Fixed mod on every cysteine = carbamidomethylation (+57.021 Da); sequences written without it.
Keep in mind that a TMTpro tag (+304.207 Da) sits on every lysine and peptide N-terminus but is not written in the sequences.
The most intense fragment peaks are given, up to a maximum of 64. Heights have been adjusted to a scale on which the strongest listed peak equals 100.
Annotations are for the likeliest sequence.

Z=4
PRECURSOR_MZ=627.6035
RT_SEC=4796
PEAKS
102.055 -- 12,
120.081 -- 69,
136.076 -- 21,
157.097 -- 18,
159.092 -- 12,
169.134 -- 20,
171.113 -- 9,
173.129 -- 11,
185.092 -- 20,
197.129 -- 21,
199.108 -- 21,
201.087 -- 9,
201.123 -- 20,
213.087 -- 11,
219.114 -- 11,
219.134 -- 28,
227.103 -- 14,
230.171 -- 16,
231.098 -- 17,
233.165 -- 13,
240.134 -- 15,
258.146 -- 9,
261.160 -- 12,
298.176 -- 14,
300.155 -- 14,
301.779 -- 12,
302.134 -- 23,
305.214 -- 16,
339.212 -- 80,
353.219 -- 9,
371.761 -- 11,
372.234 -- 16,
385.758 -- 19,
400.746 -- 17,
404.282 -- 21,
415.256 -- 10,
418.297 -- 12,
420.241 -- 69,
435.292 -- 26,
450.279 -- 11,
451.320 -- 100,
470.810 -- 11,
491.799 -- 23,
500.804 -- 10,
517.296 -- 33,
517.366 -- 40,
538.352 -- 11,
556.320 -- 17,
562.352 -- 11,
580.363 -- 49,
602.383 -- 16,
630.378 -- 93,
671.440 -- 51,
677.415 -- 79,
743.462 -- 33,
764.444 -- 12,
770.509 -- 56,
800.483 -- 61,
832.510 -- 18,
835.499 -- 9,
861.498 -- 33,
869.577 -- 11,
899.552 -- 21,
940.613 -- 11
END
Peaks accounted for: y1 451.320 | b3 630.378 | y3²⁺ 339.212 | y3 677.415 | immonium F 120.081 | b1 420.241 | b5 800.483 | y2 580.363 | b4 743.462 | b2 517.296 | y5 861.498 | int(TEA) 302.134 | b6 899.552 | int(PE-CO) 199.108 | int(PS) 185.092 | int(VT) 201.123 | int(GV) 157.097 | int(TE) 231.098 | a3 602.383 | whole tag 305.214 | int(GVT-H2O) 240.134 | int(LAD) 300.155 | int(PE) 227.103 | int(FL-CO) 233.165 | int(FL) 261.160 | immonium E 102.055 | y4 764.444 | int(VT-CO) 173.129 | int(AF) 219.114 | int(DP) 213.087 | y2-H2O 562.352 | int(LG) 171.113 | int(EA) 201.087 | int(GVT) 258.146
Plausible peptides:
- DPILGVTEAFLADPSPEK | 0.99
Modified residues: only the fixed ones | Formula: C102[13C]14H185N21[15N]4O35 | Calculated mass: 2506.3816 Da | Error: +1.3 ppm | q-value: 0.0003 | Observed mass: 2506.385 Da

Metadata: Sample species: Arabidopsis thaliana. Enzyme: trypsin. MS/MS on Q Exactive HF, fragmentation by HCD.